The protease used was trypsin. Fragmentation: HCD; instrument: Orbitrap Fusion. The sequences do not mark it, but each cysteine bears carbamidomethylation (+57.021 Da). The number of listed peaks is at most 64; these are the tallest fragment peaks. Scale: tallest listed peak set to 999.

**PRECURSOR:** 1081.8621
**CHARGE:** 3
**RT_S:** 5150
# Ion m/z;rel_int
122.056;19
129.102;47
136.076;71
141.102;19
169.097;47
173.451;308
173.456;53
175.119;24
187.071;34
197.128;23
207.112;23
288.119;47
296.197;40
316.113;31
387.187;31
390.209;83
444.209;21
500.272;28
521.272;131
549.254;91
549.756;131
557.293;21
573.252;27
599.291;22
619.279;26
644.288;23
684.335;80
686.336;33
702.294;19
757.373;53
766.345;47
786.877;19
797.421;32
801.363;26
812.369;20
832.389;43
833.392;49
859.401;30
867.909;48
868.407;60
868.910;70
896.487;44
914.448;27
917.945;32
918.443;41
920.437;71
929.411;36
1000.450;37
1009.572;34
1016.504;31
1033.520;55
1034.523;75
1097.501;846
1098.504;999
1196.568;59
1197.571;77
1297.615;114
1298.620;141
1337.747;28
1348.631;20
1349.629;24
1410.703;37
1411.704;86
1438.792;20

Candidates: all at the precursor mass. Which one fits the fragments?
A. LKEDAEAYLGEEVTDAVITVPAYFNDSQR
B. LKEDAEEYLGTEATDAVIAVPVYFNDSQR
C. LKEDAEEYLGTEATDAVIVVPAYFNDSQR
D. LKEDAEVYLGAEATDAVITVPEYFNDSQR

(A)
Matched fragment ions of the b and y series: 19 for A, 10 for B, 14 for C and 7 for D.

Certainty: 99%
Peak annotations: Imm-Y = 136.076, y1 = 175.119, TDA internal = 288.119, EDA internal = 316.113, VTDA internal = 387.187, y3 = 390.209, KEDA internal = 444.209, y9^2 = 549.254, b5 = 557.293, y5 = 619.279, b6 = 686.336, b7 = 757.373, y6 = 766.345, b15^2 = 832.389, b16-NH3^2 = 859.401, b16^2 = 867.909, b16^2+i = 868.407, b16^2+2i = 868.910, b8 = 920.437, y7 = 929.411, y8 = 1000.450, b9 = 1033.520, y9 = 1097.501, y9+i = 1098.504, y10 = 1196.568, y10+i = 1197.571, y11 = 1297.615, y11+i = 1298.620, b12 = 1348.631, b12+i = 1349.629, y12 = 1410.703